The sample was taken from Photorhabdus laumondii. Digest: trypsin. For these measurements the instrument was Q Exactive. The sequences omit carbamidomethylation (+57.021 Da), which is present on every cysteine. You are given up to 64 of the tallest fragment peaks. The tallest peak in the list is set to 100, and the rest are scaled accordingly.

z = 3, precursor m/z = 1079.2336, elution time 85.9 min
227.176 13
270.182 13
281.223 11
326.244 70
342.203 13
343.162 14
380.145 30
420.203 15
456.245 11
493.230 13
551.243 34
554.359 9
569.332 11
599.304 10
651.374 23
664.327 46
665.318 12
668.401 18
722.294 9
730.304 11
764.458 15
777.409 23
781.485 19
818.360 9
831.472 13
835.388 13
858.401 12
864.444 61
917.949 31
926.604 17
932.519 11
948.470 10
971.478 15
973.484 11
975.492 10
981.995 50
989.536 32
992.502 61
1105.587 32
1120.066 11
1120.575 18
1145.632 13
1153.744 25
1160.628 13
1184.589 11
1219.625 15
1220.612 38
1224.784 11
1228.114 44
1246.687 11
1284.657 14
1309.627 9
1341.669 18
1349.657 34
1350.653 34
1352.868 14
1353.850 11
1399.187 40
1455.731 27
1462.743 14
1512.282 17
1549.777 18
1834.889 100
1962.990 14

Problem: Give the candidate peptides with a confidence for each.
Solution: VLLLDNLSEYIKPGMSIEDIQSIIMNMR (very high)

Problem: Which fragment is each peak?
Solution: 227.176 is int LL, 326.244 is b3+, 342.203 is int LLD, 343.162 is int LDN, 380.145 is int SEY, 420.203 is y3+, 456.245 is int LLDN, 493.230 is int LSEY, 551.243 is y4+, 554.359 is b5+, 651.374 is b6-NH3+, 664.327 is y5+, 668.401 is b6+, 764.458 is b7-NH3+, 777.409 is y6+, 781.485 is b7+, 864.444 is y7+, 917.949 is y16++, 973.484 is y17-NH3++, 981.995 is y17++, 992.502 is y8+, 1105.587 is y9+, 1120.066 is y19++, 1120.575 is y19++ isotope, 1160.628 is b10+, 1184.589 is y20++, 1220.612 is y10+, 1228.114 is y21++, 1284.657 is y22++, 1341.669 is y23++, 1349.657 is y11+, 1350.653 is y11+ isotope, 1399.187 is y24++, 1455.731 is y25++, 1462.743 is y12+, 1512.282 is y26++, 1549.777 is y13+, 1834.889 is y16+, 1962.990 is y17+